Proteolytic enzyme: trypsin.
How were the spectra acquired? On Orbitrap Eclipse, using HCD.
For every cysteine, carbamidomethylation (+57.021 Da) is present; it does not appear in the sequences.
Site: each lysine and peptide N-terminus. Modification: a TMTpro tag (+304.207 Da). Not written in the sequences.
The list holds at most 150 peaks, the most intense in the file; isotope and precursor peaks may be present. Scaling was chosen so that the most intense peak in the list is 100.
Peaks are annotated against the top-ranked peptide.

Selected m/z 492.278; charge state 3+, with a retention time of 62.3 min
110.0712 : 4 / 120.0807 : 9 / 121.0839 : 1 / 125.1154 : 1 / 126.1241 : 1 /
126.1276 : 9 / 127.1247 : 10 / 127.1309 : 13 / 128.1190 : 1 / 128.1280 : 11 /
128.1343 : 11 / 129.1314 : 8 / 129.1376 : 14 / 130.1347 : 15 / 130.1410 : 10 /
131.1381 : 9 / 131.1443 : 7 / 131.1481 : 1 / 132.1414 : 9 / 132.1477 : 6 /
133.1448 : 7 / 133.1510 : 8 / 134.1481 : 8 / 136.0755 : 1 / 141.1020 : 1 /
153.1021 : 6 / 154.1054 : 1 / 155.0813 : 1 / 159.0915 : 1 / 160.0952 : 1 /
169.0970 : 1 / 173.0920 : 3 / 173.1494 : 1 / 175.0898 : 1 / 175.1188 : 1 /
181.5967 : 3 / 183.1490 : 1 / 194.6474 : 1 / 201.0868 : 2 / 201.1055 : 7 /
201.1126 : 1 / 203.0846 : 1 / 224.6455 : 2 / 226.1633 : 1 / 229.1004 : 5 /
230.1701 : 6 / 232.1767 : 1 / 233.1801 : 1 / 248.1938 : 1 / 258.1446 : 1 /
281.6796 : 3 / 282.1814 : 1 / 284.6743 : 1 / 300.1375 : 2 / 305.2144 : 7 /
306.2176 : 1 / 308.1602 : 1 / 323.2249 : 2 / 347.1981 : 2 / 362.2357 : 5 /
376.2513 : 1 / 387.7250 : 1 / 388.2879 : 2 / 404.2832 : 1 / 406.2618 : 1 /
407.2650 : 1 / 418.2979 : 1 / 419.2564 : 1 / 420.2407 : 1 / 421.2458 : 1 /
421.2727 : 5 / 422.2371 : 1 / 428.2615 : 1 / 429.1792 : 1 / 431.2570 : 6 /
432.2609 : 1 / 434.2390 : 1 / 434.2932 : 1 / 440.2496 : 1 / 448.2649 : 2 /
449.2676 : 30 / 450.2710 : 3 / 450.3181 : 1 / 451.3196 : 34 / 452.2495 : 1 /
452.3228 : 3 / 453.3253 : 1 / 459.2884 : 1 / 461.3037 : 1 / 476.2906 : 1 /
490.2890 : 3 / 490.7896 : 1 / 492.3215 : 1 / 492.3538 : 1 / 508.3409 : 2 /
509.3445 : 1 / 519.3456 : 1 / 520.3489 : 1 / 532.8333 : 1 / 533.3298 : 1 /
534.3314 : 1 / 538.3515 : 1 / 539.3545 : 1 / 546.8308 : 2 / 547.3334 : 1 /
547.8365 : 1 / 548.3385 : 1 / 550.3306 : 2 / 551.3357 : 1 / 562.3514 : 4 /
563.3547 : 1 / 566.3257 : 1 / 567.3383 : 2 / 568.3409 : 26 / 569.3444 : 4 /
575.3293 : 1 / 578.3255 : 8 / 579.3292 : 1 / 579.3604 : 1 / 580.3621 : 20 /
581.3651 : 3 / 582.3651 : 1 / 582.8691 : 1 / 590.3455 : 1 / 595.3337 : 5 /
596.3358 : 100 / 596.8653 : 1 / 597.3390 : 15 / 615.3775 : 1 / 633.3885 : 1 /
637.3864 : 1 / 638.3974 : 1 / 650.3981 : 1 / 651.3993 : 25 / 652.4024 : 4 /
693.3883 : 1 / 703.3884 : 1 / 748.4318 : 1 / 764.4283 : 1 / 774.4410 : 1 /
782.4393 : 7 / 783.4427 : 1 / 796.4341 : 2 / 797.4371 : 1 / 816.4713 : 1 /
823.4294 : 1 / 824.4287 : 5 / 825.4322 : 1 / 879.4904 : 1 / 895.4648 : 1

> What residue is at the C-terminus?
K, lysine.

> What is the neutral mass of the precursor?
Take the m/z, subtract 1.00728, multiply what remains by 3, and you get 1473.812 Da.

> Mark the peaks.
y_1 +K (451.32); y_1++ (226.16); y_2 +E (580.36); y_3 +A (651.40); y_4 +M (782.44); y_5 +P (879.49); y_5++ (440.25); b_1 +G (362.24); b_2 +S (449.27); b_3 +F (596.34); b_4 +P (693.39); b_5 +M (824.43); b_6 +A (895.46); y_1-NH3 (434.29); y_2-H2O (562.35); y_2-H2O++ (281.68); y_3-H2O (633.39); y_4-H2O (764.43); b_2-H2O (431.26); b_3-H2O (578.33); a_2 (421.27); a_3 (568.34); a_5 (796.43); int(AE-CO) (173.09); int(MA-CO) (175.09); int(AE) (201.09); int(PM-CO) (201.11); int(MA) (203.08); int(PM) (229.10); int(PMA) (300.14); int(PMAE) (429.18); imm. F (120.08); whole tag (305.21); tag reporter (126.12); tag reporter (126.13); tag reporter (127.12); tag reporter (127.13); tag reporter (128.13); tag reporter (128.13); tag reporter (129.13); tag reporter (129.14); tag reporter (130.13); tag reporter (130.14); tag reporter (131.14); tag reporter (131.14); tag reporter (131.15); tag reporter (132.14); tag reporter (132.15); tag reporter (133.14); tag reporter (133.15); tag reporter (134.15); imm. F isotope (121.08); y_2-H2O++ isotope (282.18); whole tag isotope (306.22); b_2-H2O isotope (432.26); b_2 isotope (450.27); y_1 isotope (452.32); y_1 2nd isotope (453.33); y_2-H2O isotope (563.35); a_3 isotope (569.34); b_3-H2O isotope (579.33); y_2 isotope (581.37); y_2 2nd isotope (582.37); b_3 isotope (597.34); y_3 isotope (652.40); y_4 isotope (783.44); a_5 isotope (797.44); b_5 isotope (825.43)

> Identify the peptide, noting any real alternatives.
1. GSFPMAEK (confidence 99%)

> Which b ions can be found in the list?
b1, b2, b3, b4, b5 and b6.

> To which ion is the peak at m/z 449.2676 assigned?
That peak, m/z 449.2676, is b_2: the first 2 residues (GS), charge 1+.